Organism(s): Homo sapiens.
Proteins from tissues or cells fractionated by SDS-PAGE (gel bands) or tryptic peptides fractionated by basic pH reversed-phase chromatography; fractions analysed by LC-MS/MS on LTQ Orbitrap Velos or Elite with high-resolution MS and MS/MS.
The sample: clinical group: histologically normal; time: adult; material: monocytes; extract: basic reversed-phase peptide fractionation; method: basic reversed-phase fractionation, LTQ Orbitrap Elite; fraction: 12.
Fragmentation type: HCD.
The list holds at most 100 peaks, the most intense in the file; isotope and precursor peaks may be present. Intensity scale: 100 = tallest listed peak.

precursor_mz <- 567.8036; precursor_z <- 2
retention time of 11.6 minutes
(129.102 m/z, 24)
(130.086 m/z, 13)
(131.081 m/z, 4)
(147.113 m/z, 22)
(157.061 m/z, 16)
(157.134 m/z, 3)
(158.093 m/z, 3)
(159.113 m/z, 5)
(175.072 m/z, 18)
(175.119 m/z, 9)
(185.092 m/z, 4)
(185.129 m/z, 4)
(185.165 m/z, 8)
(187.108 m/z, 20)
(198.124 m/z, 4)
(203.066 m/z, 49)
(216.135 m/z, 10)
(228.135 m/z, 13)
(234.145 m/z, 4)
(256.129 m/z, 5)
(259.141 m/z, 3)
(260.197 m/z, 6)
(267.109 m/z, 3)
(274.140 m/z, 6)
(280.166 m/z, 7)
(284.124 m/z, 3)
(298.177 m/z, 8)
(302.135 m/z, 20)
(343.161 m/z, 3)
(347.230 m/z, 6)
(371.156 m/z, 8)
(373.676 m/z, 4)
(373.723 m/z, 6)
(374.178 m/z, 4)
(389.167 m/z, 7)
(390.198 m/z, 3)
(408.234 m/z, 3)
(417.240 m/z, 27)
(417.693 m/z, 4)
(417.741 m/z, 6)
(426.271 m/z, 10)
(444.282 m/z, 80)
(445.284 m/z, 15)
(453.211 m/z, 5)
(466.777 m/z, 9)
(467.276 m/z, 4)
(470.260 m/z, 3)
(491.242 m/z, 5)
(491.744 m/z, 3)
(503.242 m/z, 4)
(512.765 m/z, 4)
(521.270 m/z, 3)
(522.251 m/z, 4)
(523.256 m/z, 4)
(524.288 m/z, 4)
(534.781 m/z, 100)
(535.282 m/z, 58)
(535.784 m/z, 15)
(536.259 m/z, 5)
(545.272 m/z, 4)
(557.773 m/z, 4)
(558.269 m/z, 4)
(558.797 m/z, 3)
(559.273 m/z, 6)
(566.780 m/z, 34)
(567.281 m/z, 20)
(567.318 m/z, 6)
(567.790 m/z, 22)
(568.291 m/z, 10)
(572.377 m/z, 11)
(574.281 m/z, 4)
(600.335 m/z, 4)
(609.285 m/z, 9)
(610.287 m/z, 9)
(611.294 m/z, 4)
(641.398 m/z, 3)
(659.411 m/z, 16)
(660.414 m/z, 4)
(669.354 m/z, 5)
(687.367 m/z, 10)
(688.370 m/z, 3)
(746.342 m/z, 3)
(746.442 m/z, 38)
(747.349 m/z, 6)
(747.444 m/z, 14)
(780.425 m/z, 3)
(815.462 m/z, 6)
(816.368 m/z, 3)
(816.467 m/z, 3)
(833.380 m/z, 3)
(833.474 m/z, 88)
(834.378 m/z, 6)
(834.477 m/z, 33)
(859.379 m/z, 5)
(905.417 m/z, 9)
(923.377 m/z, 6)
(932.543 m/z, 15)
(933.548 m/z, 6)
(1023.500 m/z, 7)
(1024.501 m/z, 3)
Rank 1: SDVSSSKPSIK - 99%
Elemental formula: C47H83N13O19 | Calculated mass: 1133.5928 Da | Mass error: -0.2 ppm | Bond coverage: 10 of 10 | Observed mass: 1133.593 Da | Residues whose order the peaks leave open: none
Peak annotations: y8 (833.474); y4 (444.282); b2 (203.066); y7 (746.442); y8 isotope (834.477); y8 2+ (417.240); y1-H2O (129.102); y1 (147.113); b3 (302.135); internal-VS (187.108); a2 (175.072); y6 (659.411); y4 isotope (445.284); y9 (932.543); y7 isotope (747.444); y1-NH3 (130.086); y5 (572.377); internal-SK (216.135); y4-H2O (426.271); y9 2+ (466.777); internal-PSI (298.177); b4-H2O (371.156); internal-PSI-H2O (280.166); b4 (389.167); y3 (347.230); y7 2+ (373.723); y8-H2O (815.462); y8 2+ isotope (417.741); y9 isotope (933.548); y2 (260.197); a3 (274.140); internal-VS-CO (159.113); internal-PS (185.092); y10 2+ (524.288); y6 isotope (660.414); y9 2+ isotope (467.276); internal-SK-H2O (198.124); y8-H2O isotope (816.467); internal-SSSK (390.198); b3-H2O (284.124); y8-H2O 2+ (408.234); y6-H2O (641.398); precursor-H2O 2+ (558.797)